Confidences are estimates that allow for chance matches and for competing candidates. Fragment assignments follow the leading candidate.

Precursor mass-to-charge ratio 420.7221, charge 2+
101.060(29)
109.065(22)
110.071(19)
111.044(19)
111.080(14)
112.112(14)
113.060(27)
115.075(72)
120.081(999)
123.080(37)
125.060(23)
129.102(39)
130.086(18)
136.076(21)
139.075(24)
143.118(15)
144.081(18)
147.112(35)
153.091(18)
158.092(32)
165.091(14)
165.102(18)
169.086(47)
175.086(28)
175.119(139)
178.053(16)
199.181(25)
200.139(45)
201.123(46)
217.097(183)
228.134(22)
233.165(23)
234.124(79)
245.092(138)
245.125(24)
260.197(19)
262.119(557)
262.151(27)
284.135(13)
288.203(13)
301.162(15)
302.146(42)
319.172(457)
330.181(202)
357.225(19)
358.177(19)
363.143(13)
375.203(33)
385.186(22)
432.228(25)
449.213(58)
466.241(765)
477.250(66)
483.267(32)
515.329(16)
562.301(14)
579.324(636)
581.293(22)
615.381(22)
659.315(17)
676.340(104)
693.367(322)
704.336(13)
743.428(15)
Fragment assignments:
175.12	y1 +R
262.15	y2 +S
319.17	y3 +G
466.24	y4 +F
579.32	y5 +I
693.37	y6 +N
262.12	b2 +FN
375.20	b3 +I
158.09	y1-NH3
245.13	y2-NH3
301.16	y3-H2O
302.15	y3-NH3
449.21	y4-NH3
562.30	y5-NH3
676.34	y6-NH3
245.09	b2-NH3
358.18	b3-NH3
234.12	a2
200.14	NI-CO internal
228.13	NI internal
120.08	immonium F
Best candidate: FNIFGSR, probability 0.99
Calculated monoisotopic mass: 839.4290 Da | Precursor error: +0.8 ppm | Explained intensity: 76% | Cleavages seen: 6 of 6 | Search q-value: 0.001

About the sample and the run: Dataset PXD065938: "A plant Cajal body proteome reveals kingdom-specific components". The sample analysed here came from Nicotiana benthamiana. Sample details: material: leaf nuclear fractions and isolated Cajal bodies; extract: fluorescence-activated sorted nuclei and particles, crosslink reversed; method: label-free, Orbitrap Exploris 480, top20 HCD; pooled peak list. Proteins were cut into peptides with trypsin. Note that fragments of known charge are reported as if singly charged.